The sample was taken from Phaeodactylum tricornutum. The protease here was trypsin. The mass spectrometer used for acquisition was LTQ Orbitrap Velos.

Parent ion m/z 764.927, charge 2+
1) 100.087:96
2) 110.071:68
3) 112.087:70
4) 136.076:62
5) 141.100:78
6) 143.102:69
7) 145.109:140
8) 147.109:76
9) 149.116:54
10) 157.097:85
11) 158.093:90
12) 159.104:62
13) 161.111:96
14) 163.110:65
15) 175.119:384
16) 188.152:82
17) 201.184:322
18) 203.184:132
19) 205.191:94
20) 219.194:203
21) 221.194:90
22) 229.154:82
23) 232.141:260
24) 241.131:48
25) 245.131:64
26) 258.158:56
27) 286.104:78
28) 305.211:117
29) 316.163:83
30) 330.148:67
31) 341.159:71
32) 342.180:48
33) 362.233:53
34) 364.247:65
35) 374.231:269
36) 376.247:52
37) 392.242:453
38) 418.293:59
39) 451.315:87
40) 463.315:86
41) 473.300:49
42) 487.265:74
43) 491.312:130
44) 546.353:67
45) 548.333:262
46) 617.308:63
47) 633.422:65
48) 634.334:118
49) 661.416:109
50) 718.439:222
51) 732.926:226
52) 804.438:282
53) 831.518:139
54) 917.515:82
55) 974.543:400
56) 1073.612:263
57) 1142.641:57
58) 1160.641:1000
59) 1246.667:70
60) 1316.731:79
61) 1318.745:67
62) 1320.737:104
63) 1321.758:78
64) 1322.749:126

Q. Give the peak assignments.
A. 175.12 (y(1)), 392.24 (b(1)), 491.31 (b(2)), 548.33 (b(3)), 661.42 (b(4)), 718.44 (b(5)), 831.52 (b(6)), 158.09 (y(1)-NH3), 804.44 (y(8)-CH4SO), 917.52 (y(9)-CH4SO), 974.54 (y(10)-CH4SO), 1073.61 (y(11)-CH4SO), 473.30 (b(2)-H2O), 364.25 (a(1)), 463.32 (a(2)), 633.42 (a(4)), 732.93 (precursor-CH4SO++), 112.09 (R-NH3 immonium), 305.21 (intact tag)

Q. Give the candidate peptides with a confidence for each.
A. {"(itraq8)-SVGIGIFGATM(ox)R": 0.99}

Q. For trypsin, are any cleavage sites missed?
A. It has none.